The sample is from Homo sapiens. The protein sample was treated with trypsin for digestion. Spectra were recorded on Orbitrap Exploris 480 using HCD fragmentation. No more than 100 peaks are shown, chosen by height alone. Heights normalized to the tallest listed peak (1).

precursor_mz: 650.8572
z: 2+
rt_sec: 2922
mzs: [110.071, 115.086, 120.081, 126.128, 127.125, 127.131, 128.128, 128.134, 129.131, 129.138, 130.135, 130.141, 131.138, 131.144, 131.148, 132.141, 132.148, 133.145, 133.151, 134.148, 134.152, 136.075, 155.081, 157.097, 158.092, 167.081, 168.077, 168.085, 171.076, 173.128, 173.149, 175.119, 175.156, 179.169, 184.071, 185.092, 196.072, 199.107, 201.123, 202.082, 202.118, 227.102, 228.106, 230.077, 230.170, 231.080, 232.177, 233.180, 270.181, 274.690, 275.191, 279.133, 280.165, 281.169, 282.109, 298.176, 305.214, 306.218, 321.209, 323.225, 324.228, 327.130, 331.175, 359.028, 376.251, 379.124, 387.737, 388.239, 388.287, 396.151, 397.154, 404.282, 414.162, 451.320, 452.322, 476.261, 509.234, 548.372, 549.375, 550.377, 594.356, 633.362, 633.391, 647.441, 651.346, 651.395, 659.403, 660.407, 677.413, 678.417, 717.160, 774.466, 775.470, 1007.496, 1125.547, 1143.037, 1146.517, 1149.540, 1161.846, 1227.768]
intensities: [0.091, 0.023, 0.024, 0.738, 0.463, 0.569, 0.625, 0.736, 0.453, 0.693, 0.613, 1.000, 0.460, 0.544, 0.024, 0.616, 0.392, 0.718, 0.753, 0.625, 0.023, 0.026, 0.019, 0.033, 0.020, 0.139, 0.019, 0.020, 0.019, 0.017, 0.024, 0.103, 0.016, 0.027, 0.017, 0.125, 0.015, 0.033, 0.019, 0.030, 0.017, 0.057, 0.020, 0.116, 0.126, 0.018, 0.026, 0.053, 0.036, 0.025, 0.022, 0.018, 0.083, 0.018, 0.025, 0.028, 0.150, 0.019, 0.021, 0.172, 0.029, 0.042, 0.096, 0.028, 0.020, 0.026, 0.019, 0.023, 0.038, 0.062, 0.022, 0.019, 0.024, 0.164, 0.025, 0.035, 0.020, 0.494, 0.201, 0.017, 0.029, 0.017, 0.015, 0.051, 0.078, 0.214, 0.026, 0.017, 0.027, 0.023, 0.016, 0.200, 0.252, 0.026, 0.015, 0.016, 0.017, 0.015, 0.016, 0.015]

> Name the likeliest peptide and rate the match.
NDPSLPEPK(+304.21)
ID confidence: 99%

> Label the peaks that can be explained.
451.320 [y1], 548.372 [y2], 677.413 [y3], 774.466 [y4], 387.737 [y4^2], 230.077 [b2], 327.130 [b3], 414.162 [b4], 659.403 [y3-H2O], 396.151 [b4-H2O], 509.234 [b5-H2O], 202.082 [a2], 280.165 [int. PSL-H2O], 298.176 [int. PSL], 305.214 [tag ion], 126.128 [reporter ion], 127.125 [reporter ion], 127.131 [reporter ion], 128.128 [reporter ion], 128.134 [reporter ion], 129.131 [reporter ion], 129.138 [reporter ion], 130.135 [reporter ion], 130.141 [reporter ion], 131.138 [reporter ion], 131.144 [reporter ion], 131.148 [reporter ion], 132.141 [reporter ion], 132.148 [reporter ion], 133.145 [reporter ion], 133.151 [reporter ion], 134.148 [reporter ion], 134.152 [reporter ion], 231.080 [b2 13C], 281.169 [int. PSL-H2O 13C], 306.218 [tag ion 13C], 397.154 [b4-H2O 13C], 452.322 [y1 13C], 549.375 [y2 13C], 550.377 [y2 13C2], 660.407 [y3-H2O 13C], 678.417 [y3 13C]

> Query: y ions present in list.
y1, y2, y3 and y4.

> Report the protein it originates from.
Asparagine--tRNA ligase, cytoplasmic (NARS1, O43776), residues 105 to 113.